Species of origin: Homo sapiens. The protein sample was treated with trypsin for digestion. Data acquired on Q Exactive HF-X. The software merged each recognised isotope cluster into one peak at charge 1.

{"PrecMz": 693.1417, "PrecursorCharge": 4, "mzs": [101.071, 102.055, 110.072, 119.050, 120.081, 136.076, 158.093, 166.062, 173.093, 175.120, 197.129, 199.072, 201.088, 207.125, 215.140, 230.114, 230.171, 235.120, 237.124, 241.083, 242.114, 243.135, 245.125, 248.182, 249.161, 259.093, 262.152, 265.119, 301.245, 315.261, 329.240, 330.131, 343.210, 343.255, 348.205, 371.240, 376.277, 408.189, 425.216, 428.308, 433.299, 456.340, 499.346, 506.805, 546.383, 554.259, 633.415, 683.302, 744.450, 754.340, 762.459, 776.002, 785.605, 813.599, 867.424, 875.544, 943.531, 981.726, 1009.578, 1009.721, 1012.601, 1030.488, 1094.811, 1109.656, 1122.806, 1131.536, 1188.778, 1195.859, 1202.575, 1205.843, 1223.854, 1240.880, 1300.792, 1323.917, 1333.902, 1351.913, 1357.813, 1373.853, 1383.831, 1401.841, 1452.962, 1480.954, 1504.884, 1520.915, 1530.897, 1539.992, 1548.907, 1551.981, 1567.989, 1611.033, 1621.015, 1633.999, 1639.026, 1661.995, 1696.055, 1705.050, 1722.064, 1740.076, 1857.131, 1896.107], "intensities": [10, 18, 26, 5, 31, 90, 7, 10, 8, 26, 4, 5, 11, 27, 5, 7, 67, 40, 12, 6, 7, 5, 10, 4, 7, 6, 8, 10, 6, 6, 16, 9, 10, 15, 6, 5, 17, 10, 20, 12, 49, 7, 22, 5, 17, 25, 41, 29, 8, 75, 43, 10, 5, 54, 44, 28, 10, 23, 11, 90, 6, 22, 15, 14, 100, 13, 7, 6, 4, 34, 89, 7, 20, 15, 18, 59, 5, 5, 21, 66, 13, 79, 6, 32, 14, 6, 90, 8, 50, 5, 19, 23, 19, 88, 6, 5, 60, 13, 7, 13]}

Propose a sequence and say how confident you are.
(+229.16)-IIK(+229.16)PVLTQESATYIAEEYSR (confident, 99%)

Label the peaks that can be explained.
101.071 immonium Q, 102.055 immonium E, 136.076 immonium Y, 158.093 y1-NH3+, 173.093 internal-AT, 175.120 y1+, 197.129 internal-PV, 201.088 internal-AE, 215.140 internal-LT, 230.114 internal-TQ, 230.171 whole tag, 237.124 internal-TY-CO, 241.083 internal-EE-H2O, 245.125 y2-NH3+, 259.093 internal-EE, 262.152 y2+, 265.119 internal-TY, 315.261 a1+, 330.131 internal-AEE, 343.255 b1+, 408.189 y3-NH3+, 425.216 y3+, 456.340 b2+, 554.259 y4+, 683.302 y5+, 754.340 y6+, 785.605 a3+, 813.599 b3+, 867.424 y7+, 981.726 a5+, 1009.721 b5+, 1030.488 y8+, 1094.811 a6+, 1122.806 b6+, 1131.536 y9+, 1195.859 a7+, 1202.575 y10+, 1205.843 b7-H2O+, 1223.854 b7+, 1323.917 a8+, 1333.902 b8-H2O+, 1351.913 b8+, 1452.962 a9+, 1480.954 b9+, 1539.992 a10+, 1567.989 b10+, 1611.033 a11+, 1621.015 b11-H2O+, 1639.026 b11+, 1722.064 b12-H2O+, 1740.076 b12+

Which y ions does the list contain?
y1, y2, y3, y4, y5, y6, y7, y8, y9 and y10.

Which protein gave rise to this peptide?
DNA replication licensing factor MCM3 (MCM3, P25205), residues 577 to 596.

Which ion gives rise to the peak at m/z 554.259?
m/z 554.259, ion y4+, the last 4 residues (EYSR), charge 1+.

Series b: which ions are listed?
b1, b2, b3, b5, b6, b7, b8, b9, b10, b11 and b12.